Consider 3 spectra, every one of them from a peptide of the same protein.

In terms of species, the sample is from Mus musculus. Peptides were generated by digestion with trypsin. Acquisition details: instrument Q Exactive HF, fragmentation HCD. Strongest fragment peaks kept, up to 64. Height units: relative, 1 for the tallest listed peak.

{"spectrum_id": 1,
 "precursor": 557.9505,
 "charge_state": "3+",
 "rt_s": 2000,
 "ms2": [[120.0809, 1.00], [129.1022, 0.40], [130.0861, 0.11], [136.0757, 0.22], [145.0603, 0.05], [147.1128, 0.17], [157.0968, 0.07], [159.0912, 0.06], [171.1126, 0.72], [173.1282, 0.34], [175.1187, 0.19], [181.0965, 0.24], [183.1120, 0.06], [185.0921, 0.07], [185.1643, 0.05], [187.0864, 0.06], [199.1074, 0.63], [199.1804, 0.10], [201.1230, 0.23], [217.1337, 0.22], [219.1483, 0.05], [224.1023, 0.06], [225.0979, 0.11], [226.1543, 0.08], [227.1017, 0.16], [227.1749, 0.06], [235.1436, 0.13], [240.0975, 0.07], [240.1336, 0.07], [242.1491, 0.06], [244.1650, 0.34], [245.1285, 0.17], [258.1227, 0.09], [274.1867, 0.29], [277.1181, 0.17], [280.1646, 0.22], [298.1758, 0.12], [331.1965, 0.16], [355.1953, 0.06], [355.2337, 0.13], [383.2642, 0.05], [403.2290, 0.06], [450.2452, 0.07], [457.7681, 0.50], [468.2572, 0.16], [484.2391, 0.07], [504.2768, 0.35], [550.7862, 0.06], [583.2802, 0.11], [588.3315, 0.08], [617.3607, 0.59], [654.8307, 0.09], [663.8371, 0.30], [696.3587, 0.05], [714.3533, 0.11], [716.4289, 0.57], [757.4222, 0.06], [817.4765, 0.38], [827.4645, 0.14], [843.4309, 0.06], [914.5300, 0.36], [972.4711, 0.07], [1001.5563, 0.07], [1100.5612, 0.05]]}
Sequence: FPTPEKEFIDHSPK, 0.99
Interpreted peaks: {"147.1128": "y1", "244.1650": "y2", "331.1965": "y3", "468.2572": "y4", "583.2802": "y5", "696.3587": "y6", "843.4309": "y7", "972.4711": "y8", "1100.5612": "y9", "550.7862": "y9++", "663.8371": "y11++", "714.3533": "y12++", "245.1285": "b2", "129.1022": "y1-H2O", "130.0861": "y1-NH3", "226.1543": "y2-H2O", "157.0968": "y3-H2O++", "450.2452": "y4-H2O", "654.8307": "y11-H2O++", "217.1337": "a2", "355.1953": "int(PEK)", "484.2391": "int(PEKE)", "120.0809": "imm. F"}

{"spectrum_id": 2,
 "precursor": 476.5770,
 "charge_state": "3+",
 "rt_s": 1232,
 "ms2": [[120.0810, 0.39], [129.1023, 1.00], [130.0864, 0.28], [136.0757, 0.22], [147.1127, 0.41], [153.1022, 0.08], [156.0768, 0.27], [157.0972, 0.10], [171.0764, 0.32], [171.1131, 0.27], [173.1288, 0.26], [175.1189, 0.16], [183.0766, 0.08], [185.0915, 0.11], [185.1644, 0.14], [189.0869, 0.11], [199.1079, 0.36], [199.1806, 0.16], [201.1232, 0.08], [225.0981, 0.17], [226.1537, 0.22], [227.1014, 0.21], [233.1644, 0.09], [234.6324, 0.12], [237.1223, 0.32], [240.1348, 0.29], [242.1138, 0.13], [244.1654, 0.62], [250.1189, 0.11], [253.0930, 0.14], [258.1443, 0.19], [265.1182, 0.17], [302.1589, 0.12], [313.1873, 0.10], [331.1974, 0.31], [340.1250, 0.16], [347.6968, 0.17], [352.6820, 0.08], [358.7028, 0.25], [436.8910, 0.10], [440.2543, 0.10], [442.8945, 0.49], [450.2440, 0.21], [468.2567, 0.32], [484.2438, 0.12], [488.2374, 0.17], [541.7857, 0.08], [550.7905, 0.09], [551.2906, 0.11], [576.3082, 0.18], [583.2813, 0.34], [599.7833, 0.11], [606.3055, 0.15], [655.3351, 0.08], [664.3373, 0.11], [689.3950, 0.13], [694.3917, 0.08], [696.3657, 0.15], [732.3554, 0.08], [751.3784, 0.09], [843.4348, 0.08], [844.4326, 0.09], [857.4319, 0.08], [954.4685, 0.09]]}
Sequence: TPEKEFIDHSPK, 0.99
Interpreted peaks: {"147.1127": "y1", "244.1654": "y2", "331.1974": "y3", "468.2567": "y4", "234.6324": "y4++", "583.2813": "y5", "696.3657": "y6", "843.4348": "y7", "550.7905": "y9++", "442.8945": "y11+++", "199.1079": "b2", "732.3554": "b6", "129.1023": "y1-H2O", "130.0864": "y1-NH3", "226.1537": "y2-H2O", "313.1873": "y3-H2O", "157.0972": "y3-H2O++", "450.2440": "y4-H2O", "954.4685": "y8-H2O", "541.7857": "y9-H2O++", "606.3055": "y10-H2O++", "171.1131": "a2", "340.1250": "int(DHS)", "120.0810": "imm. F", "551.2906": "y9++ 13C", "844.4326": "y7 13C"}

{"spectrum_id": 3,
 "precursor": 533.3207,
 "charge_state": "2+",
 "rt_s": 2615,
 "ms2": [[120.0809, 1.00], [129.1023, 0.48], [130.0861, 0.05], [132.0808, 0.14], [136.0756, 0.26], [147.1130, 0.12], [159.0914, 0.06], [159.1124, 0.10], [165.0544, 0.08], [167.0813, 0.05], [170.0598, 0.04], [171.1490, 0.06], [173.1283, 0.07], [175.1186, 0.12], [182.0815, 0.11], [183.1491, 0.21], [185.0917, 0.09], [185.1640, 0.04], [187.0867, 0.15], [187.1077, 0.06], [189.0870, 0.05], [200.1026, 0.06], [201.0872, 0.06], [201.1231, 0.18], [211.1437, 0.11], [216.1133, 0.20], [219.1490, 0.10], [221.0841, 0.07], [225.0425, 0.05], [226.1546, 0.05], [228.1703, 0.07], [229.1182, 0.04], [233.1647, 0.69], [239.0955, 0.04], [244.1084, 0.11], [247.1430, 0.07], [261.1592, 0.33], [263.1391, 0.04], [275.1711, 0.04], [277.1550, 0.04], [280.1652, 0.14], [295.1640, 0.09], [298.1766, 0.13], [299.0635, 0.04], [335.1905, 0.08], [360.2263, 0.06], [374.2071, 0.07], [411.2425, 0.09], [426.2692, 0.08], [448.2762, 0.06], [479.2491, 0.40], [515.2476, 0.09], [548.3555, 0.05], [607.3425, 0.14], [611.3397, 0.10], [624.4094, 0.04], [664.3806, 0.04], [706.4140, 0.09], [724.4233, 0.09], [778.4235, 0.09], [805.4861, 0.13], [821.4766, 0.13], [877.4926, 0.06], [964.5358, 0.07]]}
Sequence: LFVVKPSLY, 0.99
Interpreted peaks: {"182.0815": "y1", "295.1640": "y2", "479.2491": "y4", "607.3425": "y5", "706.4140": "y6", "805.4861": "y7", "261.1592": "b2", "360.2263": "b3", "277.1550": "y2-H2O", "233.1647": "a2", "167.0813": "int(PS-H2O)", "173.1283": "int(SL-CO)", "185.0917": "int(PS)", "201.1231": "int(SL)", "219.1490": "int(FV-CO)", "226.1546": "int(KP)", "228.1703": "int(VK)", "247.1430": "int(FV)", "280.1652": "int(PSL-H2O)", "298.1766": "int(PSL)", "426.2692": "int(KPSL)", "120.0809": "imm. F", "136.0756": "imm. Y"}

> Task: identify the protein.
NADH dehydrogenase [ubiquinone] 1 beta subcomplex subunit 5, mitochondrial (Ndufb5, Q9CQH3).

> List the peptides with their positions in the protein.
LFVVKPSLY (54-62), FPTPEKEFIDHSPK (171-184), TPEKEFIDHSPK (173-184).

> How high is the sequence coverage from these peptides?
Coverage: 23 of 189 residues, 12%.